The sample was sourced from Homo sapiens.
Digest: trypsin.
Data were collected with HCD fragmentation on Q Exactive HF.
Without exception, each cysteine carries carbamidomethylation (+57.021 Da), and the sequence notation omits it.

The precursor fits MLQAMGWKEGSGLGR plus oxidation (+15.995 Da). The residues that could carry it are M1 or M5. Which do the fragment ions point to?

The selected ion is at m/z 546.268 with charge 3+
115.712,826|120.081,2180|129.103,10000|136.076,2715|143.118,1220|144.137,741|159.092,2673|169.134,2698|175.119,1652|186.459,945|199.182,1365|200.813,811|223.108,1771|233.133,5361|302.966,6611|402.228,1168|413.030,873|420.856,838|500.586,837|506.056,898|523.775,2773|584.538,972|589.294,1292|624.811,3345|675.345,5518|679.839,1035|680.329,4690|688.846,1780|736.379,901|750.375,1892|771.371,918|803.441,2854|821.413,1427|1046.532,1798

Modification site M1, peptide M(ox)LQAMGWKEGSGLGR. Checked against y11++ at 589.294, y12++ at 624.811 and y13++ at 688.846: M1 fits, no fit for M5.

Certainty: secure
Assignments:
immonium W	159.092
y1	175.119
a2	233.133
y8++	402.228
y10++	523.775
y11++	589.294
y12++	624.811
y7	675.345
y13-H2O++	679.839
y13-NH3++	680.329
y13++	688.846
y14-H2O++	736.379
y8	803.441
y10	1046.532